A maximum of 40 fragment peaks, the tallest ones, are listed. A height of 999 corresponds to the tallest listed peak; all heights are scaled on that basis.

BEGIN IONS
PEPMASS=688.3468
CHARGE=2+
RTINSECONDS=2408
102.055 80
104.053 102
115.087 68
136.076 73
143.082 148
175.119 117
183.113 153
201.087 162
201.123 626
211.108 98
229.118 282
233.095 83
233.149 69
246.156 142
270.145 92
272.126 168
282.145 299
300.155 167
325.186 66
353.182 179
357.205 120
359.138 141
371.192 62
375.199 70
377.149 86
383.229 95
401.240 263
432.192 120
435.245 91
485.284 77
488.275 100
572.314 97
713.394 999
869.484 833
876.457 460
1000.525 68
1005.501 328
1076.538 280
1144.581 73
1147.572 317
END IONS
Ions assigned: 102.055 -> a1 | 115.087 -> internal-AA-CO | 136.076 -> imm. Y | 143.082 -> internal-AA | 175.119 -> y1 | 201.087 -> internal-AE | 201.123 -> a2 | 211.108 -> b2-H2O | 229.118 -> b2 | 246.156 -> y2 | 272.126 -> internal-AAE | 282.145 -> b3-H2O | 300.155 -> b3 | 353.182 -> b4-H2O | 357.205 -> y6++ | 371.192 -> b4 | 375.199 -> y3 | 713.394 -> y6 | 876.457 -> y7 | 1005.501 -> y8 | 1076.538 -> y9 | 1147.572 -> y10
Suggested sequence: EVAAEYPQIEAR
How sure: firm, 99%
Lower-ranked matches: none
Formula: C60H94N16O21
Share of listed intensity explained: 67%
Backbone bonds with an ion: 8 of 11
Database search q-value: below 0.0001
Source protein: 3-isopropylmalate dehydrogenase (MXAN_1283, Q1DCT3)
Taxon: Myxococcus xanthus
Measured neutral mass: 1374.679 Da
Residues whose order the peaks leave open: E1-V2, P7-I9

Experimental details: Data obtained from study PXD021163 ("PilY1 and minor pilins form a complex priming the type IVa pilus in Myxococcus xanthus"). The sample under study is from Myxococcus xanthus DK 1622. Conditions of this sample: strain: DK1622 derivative. The enzyme used for digestion was trypsin. Spectrometer: Q Exactive.